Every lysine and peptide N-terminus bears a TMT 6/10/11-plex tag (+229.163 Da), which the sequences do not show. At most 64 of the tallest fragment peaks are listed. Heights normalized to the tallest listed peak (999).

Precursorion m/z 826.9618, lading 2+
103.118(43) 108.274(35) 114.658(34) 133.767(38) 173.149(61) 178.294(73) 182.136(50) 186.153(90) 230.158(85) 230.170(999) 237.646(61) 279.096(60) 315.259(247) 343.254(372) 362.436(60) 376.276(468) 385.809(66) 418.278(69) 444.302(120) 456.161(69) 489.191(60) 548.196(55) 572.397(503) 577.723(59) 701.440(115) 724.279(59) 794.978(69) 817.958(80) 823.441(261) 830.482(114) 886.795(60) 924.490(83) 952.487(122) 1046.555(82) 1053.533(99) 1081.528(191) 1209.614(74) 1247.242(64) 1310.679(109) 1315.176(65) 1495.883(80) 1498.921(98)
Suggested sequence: ITYTDEEPVK [99%]
Calculated mass: 1651.9074 Da; Share of listed intensity explained: 72%; Backbone bonds with an ion: 7 of 9; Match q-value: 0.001; Observed mass: 1651.909 Da; Residues the ladder does not order: T4-D5, P8-V9
Assigned peaks: intact tag (230.170), y3 (572.397), y1 (376.276), b1 (343.254), b5 (823.441), a1 (315.259), b7 (1081.528), b6 (952.487), b2 (444.302), y4 (701.440), y5 (830.482), y9 (1310.679), a7 (1053.533), a6 (924.490), y7 (1046.555), prec-18(2+) (817.958), y8 (1209.614)

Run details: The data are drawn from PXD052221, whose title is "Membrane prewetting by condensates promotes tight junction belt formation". Sample species: Canis lupus familiaris. Conditions of this sample: strain: MDCK-II. The sample was digested using trypsin. The instrument in this experiment was Orbitrap Fusion Lumos.